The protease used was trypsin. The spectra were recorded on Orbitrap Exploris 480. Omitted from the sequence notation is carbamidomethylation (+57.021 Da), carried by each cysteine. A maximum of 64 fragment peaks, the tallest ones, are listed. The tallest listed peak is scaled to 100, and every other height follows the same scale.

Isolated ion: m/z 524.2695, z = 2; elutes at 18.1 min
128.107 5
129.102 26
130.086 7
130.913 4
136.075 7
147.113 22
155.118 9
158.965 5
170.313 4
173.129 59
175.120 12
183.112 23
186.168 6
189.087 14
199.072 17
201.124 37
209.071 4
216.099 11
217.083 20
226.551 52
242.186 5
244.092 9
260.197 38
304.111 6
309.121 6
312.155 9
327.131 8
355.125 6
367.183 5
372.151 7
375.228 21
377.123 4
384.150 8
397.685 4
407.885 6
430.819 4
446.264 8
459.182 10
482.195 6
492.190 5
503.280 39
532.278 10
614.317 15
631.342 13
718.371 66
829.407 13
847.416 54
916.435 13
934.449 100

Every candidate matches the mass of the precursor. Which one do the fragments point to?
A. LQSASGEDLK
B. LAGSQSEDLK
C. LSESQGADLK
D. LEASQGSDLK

Final answer: C, LSESQGADLK. Number of matched b and y ions: 4 for A, 4 for B, 10 for C and 4 for D.

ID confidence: almost certain, 99%
Peak assignments:
934.449: y9+
718.371: y7+
173.129: a2+
847.416: y8+
503.280: y5+
260.197: y2+
201.124: b2+
129.102: y1-H2O+
183.112: b2-H2O+
147.113: y1+
375.228: y3+
217.083: internal SE
199.072: internal SE-H2O
614.317: y6-NH3+
189.087: internal SE-CO
916.435: y9-H2O+
829.407: y8-H2O+
631.342: y6+
216.099: internal SQ
312.155: b3-H2O+
244.092: internal GAD
446.264: y4+
372.151: internal QGAD
130.086: y1-NH3+
242.186: y2-H2O+